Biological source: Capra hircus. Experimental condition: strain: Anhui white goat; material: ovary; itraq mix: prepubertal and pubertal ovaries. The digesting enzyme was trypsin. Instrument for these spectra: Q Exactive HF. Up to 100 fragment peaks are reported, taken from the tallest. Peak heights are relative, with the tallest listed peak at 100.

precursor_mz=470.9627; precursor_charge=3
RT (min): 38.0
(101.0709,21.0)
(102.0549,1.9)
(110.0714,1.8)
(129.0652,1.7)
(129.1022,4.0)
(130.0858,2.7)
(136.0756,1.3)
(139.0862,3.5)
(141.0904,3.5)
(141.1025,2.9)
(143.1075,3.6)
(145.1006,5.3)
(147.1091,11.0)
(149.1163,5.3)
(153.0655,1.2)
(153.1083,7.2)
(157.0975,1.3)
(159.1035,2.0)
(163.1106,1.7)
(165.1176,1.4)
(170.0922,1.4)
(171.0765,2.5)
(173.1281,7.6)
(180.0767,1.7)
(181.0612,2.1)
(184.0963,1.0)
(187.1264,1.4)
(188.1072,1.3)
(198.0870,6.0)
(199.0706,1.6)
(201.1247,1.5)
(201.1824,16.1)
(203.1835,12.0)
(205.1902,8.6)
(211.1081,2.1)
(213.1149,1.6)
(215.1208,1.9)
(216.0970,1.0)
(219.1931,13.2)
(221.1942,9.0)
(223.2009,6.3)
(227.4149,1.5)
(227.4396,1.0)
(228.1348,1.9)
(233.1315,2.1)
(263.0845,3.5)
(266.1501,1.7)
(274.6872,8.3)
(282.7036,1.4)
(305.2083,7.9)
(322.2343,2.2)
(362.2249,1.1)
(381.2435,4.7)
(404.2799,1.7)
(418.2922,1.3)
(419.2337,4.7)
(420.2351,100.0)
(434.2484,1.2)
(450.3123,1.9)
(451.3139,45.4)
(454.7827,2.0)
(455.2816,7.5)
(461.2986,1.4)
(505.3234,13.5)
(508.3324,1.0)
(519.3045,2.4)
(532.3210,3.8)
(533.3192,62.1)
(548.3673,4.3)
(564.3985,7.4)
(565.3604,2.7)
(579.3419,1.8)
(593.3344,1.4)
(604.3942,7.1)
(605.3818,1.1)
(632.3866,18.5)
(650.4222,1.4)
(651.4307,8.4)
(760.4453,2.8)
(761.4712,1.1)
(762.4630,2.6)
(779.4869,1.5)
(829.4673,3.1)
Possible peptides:
1. (+304.21)-DLVQSLK(+304.21) (98%)
Elemental formula: C49[13C]14H111N15[15N]2O18 | Calculated mass: 1409.8703 Da | Mass error: -2.9 ppm | Explained intensity: 59% | Backbone bonds with an ion: 6 of 6 | Neutral mass: 1409.866 Da | Order not shown by the fragments: none
Ions assigned:
  101.0709 Imm-Q
  198.0870 internal QS-H2O
  216.0970 internal QS
  228.1348 internal VQ
  282.7036 y2++
  305.2083 intact tag
  381.2435 y4-H2O++
  420.2351 b1
  451.3139 y1
  505.3234 a2
  533.3192 b2
  564.3985 y2
  604.3942 a3
  632.3866 b3
  651.4307 y3
  760.4453 b4
  761.4712 y4-H2O
  762.4630 y4-NH3
  779.4869 y4
  829.4673 b5-H2O